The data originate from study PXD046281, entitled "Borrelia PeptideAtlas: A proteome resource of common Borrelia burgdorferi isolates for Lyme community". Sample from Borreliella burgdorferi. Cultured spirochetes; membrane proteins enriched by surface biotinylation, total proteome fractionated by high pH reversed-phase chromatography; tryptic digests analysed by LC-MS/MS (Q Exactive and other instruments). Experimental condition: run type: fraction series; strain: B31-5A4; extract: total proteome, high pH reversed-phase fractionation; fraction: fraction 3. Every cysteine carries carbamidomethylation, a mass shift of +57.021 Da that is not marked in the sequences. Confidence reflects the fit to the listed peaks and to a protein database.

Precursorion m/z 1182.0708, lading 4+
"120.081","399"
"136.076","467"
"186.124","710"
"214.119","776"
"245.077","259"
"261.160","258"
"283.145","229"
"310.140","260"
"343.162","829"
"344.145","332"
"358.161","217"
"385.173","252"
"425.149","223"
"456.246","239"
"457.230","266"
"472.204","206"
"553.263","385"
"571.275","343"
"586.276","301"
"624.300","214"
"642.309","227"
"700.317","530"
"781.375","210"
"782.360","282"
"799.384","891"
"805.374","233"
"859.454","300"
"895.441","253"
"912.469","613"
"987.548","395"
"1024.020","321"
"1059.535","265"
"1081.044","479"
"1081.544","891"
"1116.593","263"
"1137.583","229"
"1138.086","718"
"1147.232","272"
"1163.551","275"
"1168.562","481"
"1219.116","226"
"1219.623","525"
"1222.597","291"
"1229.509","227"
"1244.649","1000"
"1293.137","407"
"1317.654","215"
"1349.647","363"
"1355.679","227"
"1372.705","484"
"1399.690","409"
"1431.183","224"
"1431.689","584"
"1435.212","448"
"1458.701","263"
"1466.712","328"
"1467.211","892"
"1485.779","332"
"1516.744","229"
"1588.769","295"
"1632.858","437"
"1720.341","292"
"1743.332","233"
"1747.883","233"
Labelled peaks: {"y11": 1244.649, "y25^2+ iso1": 1467.211, "b7": 799.384, "y19^2+ iso1": 1081.544, "b3": 343.162, "b2": 214.119, "y20^2+ iso1": 1138.086, "a2": 186.124, "b8": 912.469, "y24^2+ iso1": 1431.689, "b6": 700.317, "y21^2+ iso1": 1219.623, "y12": 1372.705, "y19^2+": 1081.044, "imm(Y)": 136.076, "y14": 1632.858, "imm(F)": 120.081, "y8": 987.548, "b5-18": 553.263, "y23^2+": 1349.647, "b5": 571.275, "y13": 1485.779, "internal DEV": 344.145, "y25^2+": 1466.712, "y18^2+": 1024.020, "y7": 859.454, "b14-18": 1588.769, "b10": 1222.597, "b7-17": 782.360, "internal VEID": 457.230, "b9": 1059.535, "y9": 1116.593, "internal DE": 245.077, "internal IF": 261.160, "b8-17": 895.441, "internal PTEG": 385.173, "b4": 456.246, "y15": 1747.883, "y31-17^2+": 1743.332, "y20^2+": 1137.583, "y12-17": 1355.679, "y21^2+": 1219.116, "y24^2+": 1431.183, "internal YNM[+15.9949]": 425.149, "internal EID": 358.161, "y23-64^2+": 1317.654, "b7-18": 781.375, "internal PTEGS": 472.204}
Possible identities:
1. NVEIDEVIFYPTEGSVAYNM[+15.9949]YINGELDFLQGAEKNNLEEIK via the M+1 peak (prob. 35%)
2. NVEIDEVIFYPTEGSVAYNM[+15.9949]YIN[+0.9840]GELDFLQGAEKNNLEEIK (prob. 35%)
3. NVEIDEVIFYPTEGSVAYN[+0.9840]M[+15.9949]YINGELDFLQGAEKNNLEEIK (prob. 15%)